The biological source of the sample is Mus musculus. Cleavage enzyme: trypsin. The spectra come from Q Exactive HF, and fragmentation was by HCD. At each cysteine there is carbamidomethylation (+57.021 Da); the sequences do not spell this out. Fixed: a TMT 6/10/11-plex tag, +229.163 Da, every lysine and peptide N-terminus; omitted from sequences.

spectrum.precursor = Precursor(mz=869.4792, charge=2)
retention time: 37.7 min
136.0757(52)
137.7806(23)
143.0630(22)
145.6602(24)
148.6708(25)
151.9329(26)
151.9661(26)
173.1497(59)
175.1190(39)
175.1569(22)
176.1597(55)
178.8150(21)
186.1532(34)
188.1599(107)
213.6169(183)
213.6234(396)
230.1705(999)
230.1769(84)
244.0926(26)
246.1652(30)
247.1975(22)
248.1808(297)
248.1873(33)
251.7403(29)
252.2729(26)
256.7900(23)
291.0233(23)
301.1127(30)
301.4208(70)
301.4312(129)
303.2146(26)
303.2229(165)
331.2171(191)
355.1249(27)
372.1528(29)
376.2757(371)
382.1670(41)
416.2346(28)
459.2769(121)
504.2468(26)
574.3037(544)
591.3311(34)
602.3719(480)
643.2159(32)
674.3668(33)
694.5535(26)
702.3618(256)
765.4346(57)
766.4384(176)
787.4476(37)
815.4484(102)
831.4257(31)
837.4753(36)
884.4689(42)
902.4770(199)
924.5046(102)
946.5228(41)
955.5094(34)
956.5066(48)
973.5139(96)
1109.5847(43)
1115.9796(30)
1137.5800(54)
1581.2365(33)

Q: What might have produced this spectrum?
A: {"TQDQLSAYPEK": "99%"}

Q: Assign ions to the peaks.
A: 230.1705 [whole tag]; 574.3037 [b3]; 602.3719 [y3]; 376.2757 [y1]; 702.3618 [b4]; 902.4770 [b6]; 331.2171 [b1]; 303.2229 [a1]; 459.2769 [b2]; 815.4484 [b5]; 973.5139 [b7]; 765.4346 [y4]; 136.0757 [Y immonium]; 884.4689 [b6-H2O]; 787.4476 [a5]; 955.5094 [b7-H2O]; 674.3668 [a4]; 372.1528 [int(QDQ)]; 244.0926 [int(QD)]

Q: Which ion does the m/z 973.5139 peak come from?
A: The ion at m/z 973.5139 is b7, corresponding to the first 7 residues (TQDQLSA), charge 1+.